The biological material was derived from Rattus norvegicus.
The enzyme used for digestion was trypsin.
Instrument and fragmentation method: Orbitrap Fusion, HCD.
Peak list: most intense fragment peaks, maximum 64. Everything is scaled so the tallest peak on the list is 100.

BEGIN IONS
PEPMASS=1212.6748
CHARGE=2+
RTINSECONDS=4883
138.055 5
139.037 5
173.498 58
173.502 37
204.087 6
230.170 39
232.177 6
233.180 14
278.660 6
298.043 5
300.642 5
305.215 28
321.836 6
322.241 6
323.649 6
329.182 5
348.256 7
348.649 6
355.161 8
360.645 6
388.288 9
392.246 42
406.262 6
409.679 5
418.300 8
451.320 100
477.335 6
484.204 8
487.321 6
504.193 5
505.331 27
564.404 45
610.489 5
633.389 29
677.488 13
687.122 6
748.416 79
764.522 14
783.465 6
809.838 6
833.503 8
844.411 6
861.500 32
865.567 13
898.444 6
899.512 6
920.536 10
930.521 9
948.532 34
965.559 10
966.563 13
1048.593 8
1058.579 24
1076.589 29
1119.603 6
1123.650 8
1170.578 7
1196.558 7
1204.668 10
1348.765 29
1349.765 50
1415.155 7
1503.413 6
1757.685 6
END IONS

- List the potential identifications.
    (tmtpro)-SLQDLSQPGAEETSLLK(tmtpro) (prob. 0.99)

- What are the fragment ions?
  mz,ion
305.22,intact tag
329.18,int. LSQ
355.16,int. PGAE
392.25,b1
451.32,y1
477.34,a2
484.20,int. PGAEE
487.32,b2-H2O
505.33,b2
564.40,y2
633.39,b3
677.49,y3
748.42,b4
764.52,y4
833.50,a5
861.50,b5
865.57,y5
920.54,a6
930.52,b6-H2O
948.53,b6
1048.59,a7
1058.58,b7-H2O
1076.59,b7
1123.65,y7
1348.77,y10

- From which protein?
  Tectonin beta-propeller repeat containing 2 (Tecpr2, A0ABK0LI88), residues 850 to 866; the same sequence is also encoded elsewhere (other genes: 1).

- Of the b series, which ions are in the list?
  b1, b2, b3, b4, b5, b6 and b7.

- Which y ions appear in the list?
  y1, y2, y3, y4, y5, y7 and y10.